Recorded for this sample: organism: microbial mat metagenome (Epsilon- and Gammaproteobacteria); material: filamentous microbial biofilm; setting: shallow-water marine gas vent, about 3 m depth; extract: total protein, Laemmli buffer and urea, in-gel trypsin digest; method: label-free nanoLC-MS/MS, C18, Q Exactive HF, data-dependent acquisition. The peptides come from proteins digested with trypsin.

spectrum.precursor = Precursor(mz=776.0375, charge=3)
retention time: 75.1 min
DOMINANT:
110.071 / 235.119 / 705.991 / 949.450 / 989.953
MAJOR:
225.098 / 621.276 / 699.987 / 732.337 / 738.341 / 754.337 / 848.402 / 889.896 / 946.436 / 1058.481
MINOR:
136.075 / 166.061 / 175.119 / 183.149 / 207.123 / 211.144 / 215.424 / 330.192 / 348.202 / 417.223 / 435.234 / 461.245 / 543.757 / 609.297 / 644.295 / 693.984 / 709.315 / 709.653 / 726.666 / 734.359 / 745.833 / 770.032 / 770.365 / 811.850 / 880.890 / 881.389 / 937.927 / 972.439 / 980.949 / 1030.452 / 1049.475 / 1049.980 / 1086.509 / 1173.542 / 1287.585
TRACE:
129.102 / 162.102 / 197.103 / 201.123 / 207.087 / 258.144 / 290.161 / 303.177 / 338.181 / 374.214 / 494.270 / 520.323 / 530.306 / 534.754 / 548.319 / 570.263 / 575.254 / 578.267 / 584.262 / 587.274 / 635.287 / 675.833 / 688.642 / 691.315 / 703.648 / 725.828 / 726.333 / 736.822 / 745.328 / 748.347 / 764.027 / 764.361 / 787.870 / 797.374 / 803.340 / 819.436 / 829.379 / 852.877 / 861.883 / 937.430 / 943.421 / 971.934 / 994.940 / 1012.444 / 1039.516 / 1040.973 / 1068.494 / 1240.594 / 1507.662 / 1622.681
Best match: unassigned
Measured neutral mass: 2325.091 Da